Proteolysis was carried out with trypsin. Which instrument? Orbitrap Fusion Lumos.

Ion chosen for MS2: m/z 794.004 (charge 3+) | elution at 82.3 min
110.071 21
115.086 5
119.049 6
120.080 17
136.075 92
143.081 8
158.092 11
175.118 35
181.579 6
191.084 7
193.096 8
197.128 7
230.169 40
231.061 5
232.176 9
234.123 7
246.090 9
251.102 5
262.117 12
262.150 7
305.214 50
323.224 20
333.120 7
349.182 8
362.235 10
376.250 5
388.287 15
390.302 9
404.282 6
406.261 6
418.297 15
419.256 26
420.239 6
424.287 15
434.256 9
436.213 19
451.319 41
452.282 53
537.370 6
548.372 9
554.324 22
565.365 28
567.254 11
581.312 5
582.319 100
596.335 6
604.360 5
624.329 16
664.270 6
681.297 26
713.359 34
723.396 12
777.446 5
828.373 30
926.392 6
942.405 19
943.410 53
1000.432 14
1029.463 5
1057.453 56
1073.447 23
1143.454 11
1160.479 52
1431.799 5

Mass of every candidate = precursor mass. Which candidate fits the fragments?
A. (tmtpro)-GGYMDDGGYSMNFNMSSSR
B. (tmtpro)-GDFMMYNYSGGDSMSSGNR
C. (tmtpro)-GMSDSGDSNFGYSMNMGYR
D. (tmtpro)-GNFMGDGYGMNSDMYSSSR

Selected: A, (tmtpro)-GGYMDDGGYSMNFNMSSSR. The b and y ions that match come to 16 for A, 3 for B, 2 for C and 5 for D.

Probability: 99%
Annotated peaks: 120.080 imm. F, 136.075 imm. Y, 158.092 y1-NH3+, 175.118 y1+, 231.061 int(DD), 234.123 int(NF-CO), 246.090 int(MN), 251.102 int(YS), 262.117 int(NF), 262.150 y2+, 305.214 whole tag, 333.120 int(SMN), 349.182 y3+, 362.235 b1+, 419.256 b2+, 436.213 y4+, 554.324 a3+, 567.254 y5+, 582.319 b3+, 664.270 y6-NH3+, 681.297 y6+, 713.359 b4+, 942.405 y8+, 943.410 b6+, 1000.432 b7+, 1029.463 a8+, 1057.453 b8+, 1073.447 y9+, 1143.454 y10-NH3+, 1160.479 y10+